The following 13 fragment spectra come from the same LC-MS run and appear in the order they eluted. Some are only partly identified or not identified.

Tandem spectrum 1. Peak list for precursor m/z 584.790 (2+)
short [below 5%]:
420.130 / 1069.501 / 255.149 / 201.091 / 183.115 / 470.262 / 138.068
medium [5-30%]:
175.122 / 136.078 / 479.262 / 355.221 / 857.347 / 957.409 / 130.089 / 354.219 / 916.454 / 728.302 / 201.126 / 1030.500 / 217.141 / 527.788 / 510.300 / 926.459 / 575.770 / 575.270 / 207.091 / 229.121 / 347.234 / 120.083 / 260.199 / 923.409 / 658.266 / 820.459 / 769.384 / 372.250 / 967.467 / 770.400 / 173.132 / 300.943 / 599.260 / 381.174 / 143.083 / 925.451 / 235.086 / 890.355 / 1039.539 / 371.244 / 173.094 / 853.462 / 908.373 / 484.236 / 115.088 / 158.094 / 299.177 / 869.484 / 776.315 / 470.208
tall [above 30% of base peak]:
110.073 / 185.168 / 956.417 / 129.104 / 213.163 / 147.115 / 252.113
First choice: VIVEEEC(+57.02)YK
Reliability: near certain
Peak annotations:
y1	147.115
y4	599.260
y5	728.302
y6	857.347
y7	956.417
y8	1069.501
b2	213.163
y1-H2O	129.104
y1-NH3	130.089
a2	185.168
Imm-Y	136.078
Probably mixed in: HNFGSDYSLK, charge 2, m/z 584.28; its peaks: b2 252.113, y2 260.199, y3 347.234, y4 510.300, b6 658.266, y7 769.384, y8 916.454, y9 1030.500

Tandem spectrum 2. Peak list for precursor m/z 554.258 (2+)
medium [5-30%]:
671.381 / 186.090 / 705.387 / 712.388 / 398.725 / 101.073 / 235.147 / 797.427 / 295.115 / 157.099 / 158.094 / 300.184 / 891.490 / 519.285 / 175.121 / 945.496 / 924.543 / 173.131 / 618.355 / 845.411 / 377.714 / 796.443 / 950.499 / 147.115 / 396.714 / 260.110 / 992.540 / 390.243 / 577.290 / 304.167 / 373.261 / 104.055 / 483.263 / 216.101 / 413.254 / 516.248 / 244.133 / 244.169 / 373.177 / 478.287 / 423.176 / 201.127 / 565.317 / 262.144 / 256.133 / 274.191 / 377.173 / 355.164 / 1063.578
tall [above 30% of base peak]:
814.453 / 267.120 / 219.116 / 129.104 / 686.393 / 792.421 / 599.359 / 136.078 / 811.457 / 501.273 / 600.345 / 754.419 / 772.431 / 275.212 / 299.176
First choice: GVENMSIDDK
Reliability: very likely
Peak annotations:
y1	147.115
y2	262.144
y3	377.173
y5	577.290
b2	157.099
y2-H2O	244.133
a2	129.104
Imm-M	104.055
Probably mixed in: KGDTVVATVSSVEDKK, charge 3, m/z 554.98; its peaks: y2 275.212, y3 390.243, b5 501.273, y4 519.285, b6 600.345, y5 618.355, b7 671.381, y6 705.387, b8 772.431, y7 792.421, y8 891.490, y9 992.540, y10 1063.578

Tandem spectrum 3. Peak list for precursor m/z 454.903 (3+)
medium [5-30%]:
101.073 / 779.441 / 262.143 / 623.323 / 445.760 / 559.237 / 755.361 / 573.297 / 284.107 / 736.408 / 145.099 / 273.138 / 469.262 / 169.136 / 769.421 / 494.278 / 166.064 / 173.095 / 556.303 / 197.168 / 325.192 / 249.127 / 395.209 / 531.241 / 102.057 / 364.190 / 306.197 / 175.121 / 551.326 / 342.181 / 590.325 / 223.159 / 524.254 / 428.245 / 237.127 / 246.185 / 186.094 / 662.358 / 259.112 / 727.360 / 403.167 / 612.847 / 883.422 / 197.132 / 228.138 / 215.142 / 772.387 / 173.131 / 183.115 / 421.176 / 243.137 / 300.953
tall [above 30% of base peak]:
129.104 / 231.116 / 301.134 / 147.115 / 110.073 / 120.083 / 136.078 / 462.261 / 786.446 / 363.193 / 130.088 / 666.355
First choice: EFYHPVQVTDK
Reliability: near certain
Peak annotations:
y1	147.115
y2	262.143
y3	363.193
y4	462.261
y5	590.325
y7	786.446
y1-H2O	129.104
y1-NH3	130.088
y3-H2O++	173.095
y5-NH3	573.297
y7-NH3	769.421
b2-H2O	259.112
b4-H2O	559.237
b6-H2O	755.361
b7-H2O	883.422
a1	102.057
a2	249.127
int. PV-CO	169.136
int. PV	197.132
int. VQ	228.138
int. YH-CO	273.138
int. YH	301.134
int. PVQ	325.192
Imm-Q	101.073
Imm-H	110.073
Imm-F	120.083
Imm-Y	136.078

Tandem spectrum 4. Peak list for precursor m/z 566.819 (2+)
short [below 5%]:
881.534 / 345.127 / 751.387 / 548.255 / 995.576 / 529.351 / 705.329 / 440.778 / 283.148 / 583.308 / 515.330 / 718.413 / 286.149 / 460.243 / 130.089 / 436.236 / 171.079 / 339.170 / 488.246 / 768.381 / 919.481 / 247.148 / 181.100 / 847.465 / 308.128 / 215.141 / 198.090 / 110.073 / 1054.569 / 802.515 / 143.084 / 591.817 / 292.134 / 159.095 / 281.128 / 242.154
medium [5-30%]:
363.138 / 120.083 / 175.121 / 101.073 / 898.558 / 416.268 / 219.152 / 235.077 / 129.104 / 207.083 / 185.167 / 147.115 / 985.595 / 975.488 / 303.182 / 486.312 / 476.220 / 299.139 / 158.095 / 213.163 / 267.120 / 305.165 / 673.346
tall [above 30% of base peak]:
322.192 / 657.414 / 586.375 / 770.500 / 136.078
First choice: M(+15.99)SQLAGIIQR
Reliability: near certain
Peak annotations:
y1	175.121
y2	303.182
y3	416.268
y4	529.351
y5	586.375
y6	657.414
y7	770.500
y8	898.558
y9	985.595
b2	235.077
b3	363.138
b4	476.220
y1-NH3	158.095
y8-NH3	881.534
b2-CH4SO	171.079
b3-CH4SO	299.139
b3-H2O	345.127
a2	207.083
int. QL	242.154
Imm-Q	101.073

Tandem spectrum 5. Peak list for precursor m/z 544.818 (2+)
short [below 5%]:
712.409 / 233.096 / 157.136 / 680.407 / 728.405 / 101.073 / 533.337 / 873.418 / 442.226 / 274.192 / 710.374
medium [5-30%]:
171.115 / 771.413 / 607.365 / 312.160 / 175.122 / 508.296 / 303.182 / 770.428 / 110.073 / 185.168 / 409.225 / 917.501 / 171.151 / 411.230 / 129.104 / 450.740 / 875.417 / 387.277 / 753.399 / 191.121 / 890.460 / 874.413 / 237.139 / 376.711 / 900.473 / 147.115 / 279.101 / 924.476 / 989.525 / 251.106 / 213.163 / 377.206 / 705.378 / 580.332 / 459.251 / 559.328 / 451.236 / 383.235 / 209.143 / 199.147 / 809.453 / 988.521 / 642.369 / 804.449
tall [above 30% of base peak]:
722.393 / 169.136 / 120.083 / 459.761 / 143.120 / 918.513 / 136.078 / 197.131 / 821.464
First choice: AVPVDVVYAR
Reliability: near certain
Peak annotations:
y1	175.122
y3	409.225
y4	508.296
y5	607.365
y6	722.393
y7	821.464
y8	918.513
y8++	459.761
b2	171.115
b7	680.407
a2	143.120
int. VP-CO	169.136
int. VV-CO	171.151
int. VP	197.131
int. VV	199.147
int. PVD	312.160
int. VPVD	411.230
Imm-Y	136.078

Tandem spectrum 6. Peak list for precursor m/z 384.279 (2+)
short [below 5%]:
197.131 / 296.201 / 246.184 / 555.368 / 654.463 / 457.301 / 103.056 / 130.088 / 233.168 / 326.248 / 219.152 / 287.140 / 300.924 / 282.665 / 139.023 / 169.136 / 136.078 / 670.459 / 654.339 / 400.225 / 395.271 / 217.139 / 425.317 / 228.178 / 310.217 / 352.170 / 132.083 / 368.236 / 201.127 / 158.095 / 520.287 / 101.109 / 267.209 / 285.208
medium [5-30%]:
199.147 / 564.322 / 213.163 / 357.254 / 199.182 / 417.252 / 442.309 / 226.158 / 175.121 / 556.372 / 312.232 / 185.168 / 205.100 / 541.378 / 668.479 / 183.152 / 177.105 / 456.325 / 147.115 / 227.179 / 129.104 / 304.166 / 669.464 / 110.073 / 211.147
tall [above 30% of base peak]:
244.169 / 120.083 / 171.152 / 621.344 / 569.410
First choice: VVLVIPK
Reliability: near certain
Peak annotations:
y1	147.115
y2	244.169
y3	357.254
y4	456.325
y5	569.410
y5++	285.208
y6	668.479
b2	199.147
b3	312.232
y1-H2O	129.104
y1-NH3	130.088
y2-H2O	226.158
a2	171.152
int. IP-CO	183.152
int. VL-CO	185.168
int. IP	211.147
int. VL	213.163
int. VIP	310.217
int. LVI	326.248
int. VLVI	425.317
Imm-K	101.109

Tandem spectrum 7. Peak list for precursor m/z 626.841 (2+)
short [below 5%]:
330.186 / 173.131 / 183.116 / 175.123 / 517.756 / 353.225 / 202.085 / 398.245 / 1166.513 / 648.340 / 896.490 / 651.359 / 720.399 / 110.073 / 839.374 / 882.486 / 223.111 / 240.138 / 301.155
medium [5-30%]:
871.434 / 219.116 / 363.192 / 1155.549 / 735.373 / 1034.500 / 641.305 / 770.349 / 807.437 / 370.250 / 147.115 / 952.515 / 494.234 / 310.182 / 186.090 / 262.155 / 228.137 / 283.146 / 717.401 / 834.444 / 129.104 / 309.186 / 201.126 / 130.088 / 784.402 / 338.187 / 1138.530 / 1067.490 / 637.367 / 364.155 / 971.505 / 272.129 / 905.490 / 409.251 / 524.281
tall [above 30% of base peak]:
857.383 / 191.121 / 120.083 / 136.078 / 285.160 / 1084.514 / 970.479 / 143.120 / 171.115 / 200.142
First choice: ISFAVSSAIDSR
Reliability: very likely
Peak annotations:
y1	175.123
y2	262.155
y6	648.340
y7	735.373
y8	834.444
b2	201.126
b2-H2O	183.116
b3-H2O	330.186
a2	173.131
Imm-F	120.083
Probably mixed in: AFYSM(+15.99)LDVYK, charge 2, m/z 626.81; its peaks: y1 147.115, b2 219.116, y2 310.182, y3 409.251, y4 524.281, y5 637.367, y6 784.402, y7 871.434, y8 1034.500

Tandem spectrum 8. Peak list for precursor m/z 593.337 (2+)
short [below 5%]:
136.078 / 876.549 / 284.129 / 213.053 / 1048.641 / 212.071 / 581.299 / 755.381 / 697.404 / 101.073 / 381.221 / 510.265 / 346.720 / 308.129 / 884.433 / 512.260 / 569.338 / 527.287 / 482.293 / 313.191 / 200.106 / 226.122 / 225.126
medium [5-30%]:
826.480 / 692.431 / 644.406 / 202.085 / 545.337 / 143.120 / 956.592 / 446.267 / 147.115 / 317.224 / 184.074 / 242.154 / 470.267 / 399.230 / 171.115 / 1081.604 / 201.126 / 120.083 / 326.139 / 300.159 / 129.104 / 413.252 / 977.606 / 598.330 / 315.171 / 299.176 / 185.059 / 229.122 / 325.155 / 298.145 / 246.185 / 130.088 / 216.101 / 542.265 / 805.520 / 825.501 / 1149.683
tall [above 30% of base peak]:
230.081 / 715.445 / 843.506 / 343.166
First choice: NDIQAVVEAVK
Reliability: near certain
Peak annotations:
y1	147.115
y2	246.185
y3	317.224
y4	446.267
y5	545.337
y6	644.406
y7	715.445
y8	843.506
y9	956.592
b2	230.081
b3	343.166
b5	542.265
y1-H2O	129.104
y1-NH3	130.088
y8-H2O	825.501
y8-NH3	826.480
y8-H2O++	413.252
b2-H2O	212.071
b2-NH3	213.053
b3-H2O	325.155
b3-NH3	326.139
a2	202.085
a3	315.171
int. QA	200.106
int. DI-CO	201.126
int. DI	229.122
int. IQ	242.154
int. QAV	299.176
int. VEA	300.159
int. IQA	313.191
int. AVVE	399.230
Imm-Q	101.073
Probably mixed in: AVNTGSVTATALPIHIGR, charge 3, m/z 593.34; its peaks: b2 171.115, y4 482.293, y6 692.431, y7 805.520, y8 876.549, y9 977.606, y10 1048.641, y11 1149.683

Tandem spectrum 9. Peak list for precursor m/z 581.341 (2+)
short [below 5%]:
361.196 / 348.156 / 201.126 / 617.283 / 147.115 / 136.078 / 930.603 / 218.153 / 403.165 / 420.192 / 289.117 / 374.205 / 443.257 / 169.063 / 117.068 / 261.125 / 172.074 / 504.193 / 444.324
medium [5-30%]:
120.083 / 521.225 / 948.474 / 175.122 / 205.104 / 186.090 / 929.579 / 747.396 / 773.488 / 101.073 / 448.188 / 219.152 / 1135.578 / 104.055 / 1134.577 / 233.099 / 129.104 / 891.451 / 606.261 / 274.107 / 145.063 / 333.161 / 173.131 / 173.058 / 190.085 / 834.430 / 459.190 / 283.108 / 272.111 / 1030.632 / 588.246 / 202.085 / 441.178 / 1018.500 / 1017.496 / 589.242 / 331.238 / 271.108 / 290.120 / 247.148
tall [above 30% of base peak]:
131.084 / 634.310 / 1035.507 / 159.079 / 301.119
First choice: MTGVTDIIIAK
Reliability: very likely
Peak annotations:
y1	147.115
y2	218.153
y3	331.238
y4	444.324
y7	773.488
y9	929.579
y10	1030.632
b2	233.099
b3	290.120
y1-H2O	129.104
y2-NH3	201.126
b3-H2O	272.111
a2	205.104
Imm-M	104.055

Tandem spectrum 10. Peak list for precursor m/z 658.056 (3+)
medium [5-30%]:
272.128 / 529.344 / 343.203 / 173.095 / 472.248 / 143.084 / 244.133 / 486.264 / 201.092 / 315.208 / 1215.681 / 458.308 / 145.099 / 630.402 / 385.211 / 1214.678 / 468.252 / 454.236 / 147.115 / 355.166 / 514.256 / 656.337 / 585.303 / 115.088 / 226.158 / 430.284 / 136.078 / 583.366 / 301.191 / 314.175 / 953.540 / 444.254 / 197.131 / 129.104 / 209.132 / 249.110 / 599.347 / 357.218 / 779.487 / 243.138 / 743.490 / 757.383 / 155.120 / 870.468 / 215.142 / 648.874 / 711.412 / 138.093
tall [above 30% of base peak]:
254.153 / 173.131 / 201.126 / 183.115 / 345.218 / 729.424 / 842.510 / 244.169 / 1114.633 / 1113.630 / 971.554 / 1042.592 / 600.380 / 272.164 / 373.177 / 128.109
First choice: no confident match

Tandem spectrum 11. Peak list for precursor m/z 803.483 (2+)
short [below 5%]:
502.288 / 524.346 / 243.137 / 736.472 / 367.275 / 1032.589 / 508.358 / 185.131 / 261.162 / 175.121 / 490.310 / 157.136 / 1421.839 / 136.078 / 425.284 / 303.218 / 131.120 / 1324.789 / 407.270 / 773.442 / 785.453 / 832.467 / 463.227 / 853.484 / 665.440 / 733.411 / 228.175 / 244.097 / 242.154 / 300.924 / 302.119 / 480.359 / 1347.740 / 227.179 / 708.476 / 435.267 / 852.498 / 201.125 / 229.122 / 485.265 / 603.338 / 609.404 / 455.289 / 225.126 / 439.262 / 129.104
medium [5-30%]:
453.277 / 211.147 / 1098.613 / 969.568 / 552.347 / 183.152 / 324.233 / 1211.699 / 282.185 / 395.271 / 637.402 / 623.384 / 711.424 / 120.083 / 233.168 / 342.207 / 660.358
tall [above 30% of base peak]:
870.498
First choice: IAPLLEVPLGTPVMR
Reliability: near certain
Peak annotations:
y1	175.121
y4	502.288
y5	603.338
y6	660.358
y7	773.442
y8	870.498
y9	969.568
y10	1098.613
y11	1211.699
y12	1324.789
y13	1421.839
y13++	711.424
b2	185.131
b3	282.185
b4	395.271
b5	508.358
b6	637.402
b7	736.472
y4-NH3	485.265
a2	157.136
a4	367.275
a5	480.359
a6	609.404
a7	708.476
int. PL-CO	183.152
int. EV-CO	201.125
int. PL	211.147
int. LE-H2O	225.126
int. LL	227.179
int. EV	229.122
int. LE	243.137
int. PLL	324.233
int. LEV	342.207
int. LEVP	439.262
int. PLLE	453.277
int. PLLEV	552.347
Probably mixed in: FLSDISLVDQPFVK, charge 2, m/z 804.45; its peaks: b2 261.162, b4 463.227, y4 490.310, y7 832.467, y9 1032.589, y12 1347.740

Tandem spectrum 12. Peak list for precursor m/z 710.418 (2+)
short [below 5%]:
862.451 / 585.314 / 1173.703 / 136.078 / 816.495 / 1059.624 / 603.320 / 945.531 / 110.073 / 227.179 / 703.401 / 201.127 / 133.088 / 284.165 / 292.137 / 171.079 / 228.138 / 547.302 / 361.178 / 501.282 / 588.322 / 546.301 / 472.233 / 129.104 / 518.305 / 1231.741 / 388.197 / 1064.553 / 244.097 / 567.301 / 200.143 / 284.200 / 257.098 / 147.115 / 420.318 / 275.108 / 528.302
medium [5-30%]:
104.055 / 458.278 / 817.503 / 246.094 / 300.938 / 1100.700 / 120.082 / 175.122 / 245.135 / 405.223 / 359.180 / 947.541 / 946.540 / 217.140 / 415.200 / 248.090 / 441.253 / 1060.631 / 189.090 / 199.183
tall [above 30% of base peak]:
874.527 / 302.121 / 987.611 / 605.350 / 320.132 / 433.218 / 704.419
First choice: STMLIGLVFPSVR
Reliability: near certain
Peak annotations:
y1	175.122
y4	458.278
y5	605.350
y6	704.419
y7	817.503
y8	874.527
y9	987.611
y10	1100.700
y11	1231.741
b2	189.090
b3	320.132
b4	433.218
b5	546.301
b6	603.320
y4-NH3	441.253
y5-NH3	588.322
b2-H2O	171.079
b3-H2O	302.121
b6-H2O	585.314
a3	292.137
a4	405.223
a5	518.305
int. LI-CO	199.183
int. ML-CO	217.140
int. LI	227.179
int. ML	245.135
int. PSV	284.165
int. LIG	284.200
Imm-M	104.055
Imm-F	120.082

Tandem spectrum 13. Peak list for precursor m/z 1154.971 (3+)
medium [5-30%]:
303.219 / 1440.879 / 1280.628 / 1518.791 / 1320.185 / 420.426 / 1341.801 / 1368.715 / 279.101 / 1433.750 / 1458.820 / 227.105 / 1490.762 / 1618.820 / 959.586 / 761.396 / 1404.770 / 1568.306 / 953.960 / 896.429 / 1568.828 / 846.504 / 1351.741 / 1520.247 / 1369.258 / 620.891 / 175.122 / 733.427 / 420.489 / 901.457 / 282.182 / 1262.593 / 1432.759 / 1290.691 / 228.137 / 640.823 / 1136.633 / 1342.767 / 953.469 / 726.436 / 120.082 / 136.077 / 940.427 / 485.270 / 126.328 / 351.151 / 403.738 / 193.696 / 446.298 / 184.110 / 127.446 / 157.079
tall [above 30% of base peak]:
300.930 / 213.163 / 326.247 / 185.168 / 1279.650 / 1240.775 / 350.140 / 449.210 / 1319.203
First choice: DYAVVNVETLNRFEDGTVVTPALLIETGVISK
Reliability: very likely
Peak annotations:
y4	446.298
y7	733.427
y8	846.504
y9	959.586
y12	1240.775
y12++	620.891
y13	1341.801
y14	1440.879
y25++	1351.741
b2	279.101
b3	350.140
b4	449.210
b7	761.396
y25-H2O++	1342.767
b17-H2O++	953.469
b17-NH3++	953.960
Imm-F	120.082
Imm-Y	136.077

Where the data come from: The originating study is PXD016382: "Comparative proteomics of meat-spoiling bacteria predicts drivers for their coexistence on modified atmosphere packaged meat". Cleaved with trypsin. MS2 spectra: HCD, acquired on Q Exactive HF-X.